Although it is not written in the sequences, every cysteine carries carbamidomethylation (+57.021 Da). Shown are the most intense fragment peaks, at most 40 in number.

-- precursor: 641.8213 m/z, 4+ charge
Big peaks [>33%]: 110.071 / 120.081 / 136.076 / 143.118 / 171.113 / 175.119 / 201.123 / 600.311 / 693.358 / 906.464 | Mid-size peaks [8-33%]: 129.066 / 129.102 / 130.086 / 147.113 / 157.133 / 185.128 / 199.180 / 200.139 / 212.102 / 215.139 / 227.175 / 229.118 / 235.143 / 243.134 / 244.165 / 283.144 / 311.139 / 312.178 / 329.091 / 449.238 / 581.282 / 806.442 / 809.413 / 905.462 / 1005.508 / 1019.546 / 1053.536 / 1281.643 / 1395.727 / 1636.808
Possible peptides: {"AVECGANLITHLFNAM[Oxidation]LPFHHR": "90%"}
Formula: C114H174N34O30S2
Theoretical neutral mass: 2563.2577 Da
Cleavages seen: 7 of 21
Precursor neutral mass: 2563.256 Da
Residues the ladder does not order: A1-V2, E3-I9, T10-M16, P18-F19
Marked peaks: {"175.119": "y1+", "312.178": "y2+", "449.238": "y3+", "693.358": "y5+", "806.442": "y6+", "1636.808": "y13+", "171.113": "b2+", "143.118": "a2+", "129.066": "GA internal", "199.180": "LI-CO internal", "201.123": "VE-CO internal", "215.139": "IT internal", "227.175": "LI internal", "229.118": "VE internal", "110.071": "imm. H", "120.081": "imm. F"}

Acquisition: Species in the dataset: Spodoptera frugiperda and Trichoplusia ni. Sample details: strain: Sf21; material: cells; extract: tryptic peptides, high pH reversed-phase prefractionated; method: MaxQuant Andromeda peak list, HCD FTMS. Cleavage enzyme: trypsin. The software merged each recognised isotope cluster into one peak at charge 1.